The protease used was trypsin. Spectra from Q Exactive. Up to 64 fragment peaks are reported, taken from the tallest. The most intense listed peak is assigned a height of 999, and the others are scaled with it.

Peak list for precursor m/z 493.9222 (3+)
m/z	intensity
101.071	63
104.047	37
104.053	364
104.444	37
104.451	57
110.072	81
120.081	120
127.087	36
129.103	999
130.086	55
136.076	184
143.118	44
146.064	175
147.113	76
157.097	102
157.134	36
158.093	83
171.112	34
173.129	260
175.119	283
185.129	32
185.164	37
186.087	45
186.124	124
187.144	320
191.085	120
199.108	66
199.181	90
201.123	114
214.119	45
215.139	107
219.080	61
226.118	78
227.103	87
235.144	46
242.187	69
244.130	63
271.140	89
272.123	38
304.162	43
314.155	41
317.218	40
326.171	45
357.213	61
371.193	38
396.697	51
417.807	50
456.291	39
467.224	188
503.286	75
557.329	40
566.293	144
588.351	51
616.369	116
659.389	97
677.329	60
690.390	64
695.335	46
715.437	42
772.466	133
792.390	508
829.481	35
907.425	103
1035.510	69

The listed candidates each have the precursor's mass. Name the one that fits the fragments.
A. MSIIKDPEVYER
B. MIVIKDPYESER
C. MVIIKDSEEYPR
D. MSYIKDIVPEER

Answer: A
b and y ions that find a matching peak: 10 for A, 2 for B, 1 for C and 3 for D.

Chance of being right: 0.99
Marked peaks: 104.053 -> immonium M, 136.076 -> immonium Y, 158.093 -> y1-NH3, 175.119 -> y1, 191.085 -> a2, 219.080 -> b2, 304.162 -> y2, 314.155 -> b3-H2O, 326.171 -> PEV internal, 357.213 -> IKD internal, 396.697 -> y6 2+, 467.224 -> y3, 566.293 -> y4, 677.329 -> y5-H2O, 695.335 -> y5, 792.390 -> y6, 907.425 -> y7, 1035.510 -> y8